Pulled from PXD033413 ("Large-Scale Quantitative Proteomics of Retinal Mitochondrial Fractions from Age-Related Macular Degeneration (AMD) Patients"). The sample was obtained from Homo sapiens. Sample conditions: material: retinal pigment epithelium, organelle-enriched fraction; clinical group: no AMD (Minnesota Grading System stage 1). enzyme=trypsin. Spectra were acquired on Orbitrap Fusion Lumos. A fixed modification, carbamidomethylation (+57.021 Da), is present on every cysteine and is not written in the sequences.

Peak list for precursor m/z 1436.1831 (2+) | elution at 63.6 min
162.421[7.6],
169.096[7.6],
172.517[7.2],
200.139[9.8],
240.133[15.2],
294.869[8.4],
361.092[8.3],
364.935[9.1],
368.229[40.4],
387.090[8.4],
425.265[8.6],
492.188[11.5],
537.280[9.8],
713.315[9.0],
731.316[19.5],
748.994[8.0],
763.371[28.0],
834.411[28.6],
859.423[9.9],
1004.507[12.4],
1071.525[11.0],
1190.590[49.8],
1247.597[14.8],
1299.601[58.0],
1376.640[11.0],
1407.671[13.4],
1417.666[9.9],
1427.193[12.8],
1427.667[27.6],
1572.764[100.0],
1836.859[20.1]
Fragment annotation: internal-PA = 169.10, internal-AK = 200.14, internal-PAA = 240.13, internal-PAAK = 368.23, b5+ = 492.19, y4+ = 537.28, b8-H2O+ = 713.32, b8+ = 731.32, y6+ = 763.37, y7+ = 834.41, b9+ = 859.42, y9+ = 1004.51, y22++ = 1190.59, y11+ = 1247.60, b13+ = 1299.60, y12+ = 1376.64, prec-H2O++ = 1427.19, prec-NH3++ = 1427.67, y14+ = 1572.76
Interpretation: STSSEPAAKPEVDPVENEAVAPEFTNR 0.90
PTMs: none; Chemical formula: C122H191N33O47; Precursor mass error: -1.9 ppm; Share of listed intensity explained: 80%; Bonds covered: 10 of 26; Organism: Homo sapiens; Order not shown by the fragments: S1-E5, P6-A8, P10-D13, P14-V15, N17-E18, A19-V20, P22-E23, F24-R27